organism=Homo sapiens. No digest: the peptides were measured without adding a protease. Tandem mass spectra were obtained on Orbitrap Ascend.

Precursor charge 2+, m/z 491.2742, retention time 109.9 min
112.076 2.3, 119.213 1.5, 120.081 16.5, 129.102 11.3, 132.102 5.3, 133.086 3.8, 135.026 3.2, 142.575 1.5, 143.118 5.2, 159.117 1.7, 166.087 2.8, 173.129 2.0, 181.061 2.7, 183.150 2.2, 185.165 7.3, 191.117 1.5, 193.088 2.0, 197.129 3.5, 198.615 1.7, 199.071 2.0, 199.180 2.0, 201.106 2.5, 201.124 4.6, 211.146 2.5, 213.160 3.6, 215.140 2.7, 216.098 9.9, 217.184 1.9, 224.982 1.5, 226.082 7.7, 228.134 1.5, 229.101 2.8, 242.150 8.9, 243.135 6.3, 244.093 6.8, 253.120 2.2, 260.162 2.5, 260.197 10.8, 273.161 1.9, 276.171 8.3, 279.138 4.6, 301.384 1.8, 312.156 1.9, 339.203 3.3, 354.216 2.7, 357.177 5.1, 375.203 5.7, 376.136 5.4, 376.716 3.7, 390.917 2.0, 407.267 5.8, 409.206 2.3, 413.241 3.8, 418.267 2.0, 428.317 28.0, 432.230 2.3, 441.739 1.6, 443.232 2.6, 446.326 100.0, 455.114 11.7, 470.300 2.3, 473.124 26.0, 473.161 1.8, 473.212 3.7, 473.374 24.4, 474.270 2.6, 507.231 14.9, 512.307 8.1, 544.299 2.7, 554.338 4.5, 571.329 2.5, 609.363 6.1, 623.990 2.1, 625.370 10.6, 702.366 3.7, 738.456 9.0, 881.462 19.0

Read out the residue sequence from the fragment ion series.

The precursor sits at m/z 491.2742 with charge 2+, so the neutral mass is 980.534 Da.

We read the y series from the C-terminus, starting from water plus a proton (19.018):
y1 132.102: +113.084 = L/I
y2 260.197: +128.095 = K
y3 407.267: +147.070 = F
y4 554.338: +147.071 = F
y5 625.370: +71.032 = A
y6 738.456: +113.086 = L/I
Step from the final y ion to the whole peptide (MH+): 243.09 = possibly D + Q, or E + N, or G + W

b series read N-terminus first; origin at a proton (1.007):
b2 244.093: +243.086 = possibly D + Q, or E + N, or G + W
b3 357.177: +113.084 = L/I

Putting the steps together: [243.086]LAFFKL. This is not a full sequence. Leu and Ile weigh the same, so both are written L.

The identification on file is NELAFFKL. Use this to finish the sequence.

NE accounts for the 243.086 gap (calc. 243.086).
Calculated mass 980.533 Da; observed 980.534 Da.

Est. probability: 99%
Assigned peaks:
120.08,F immonium
260.20,y2
625.37,y5
216.10,a2
738.46,y6
226.08,b2-18
244.09,b2
407.27,y3
132.10,y1
357.18,b3
554.34,y4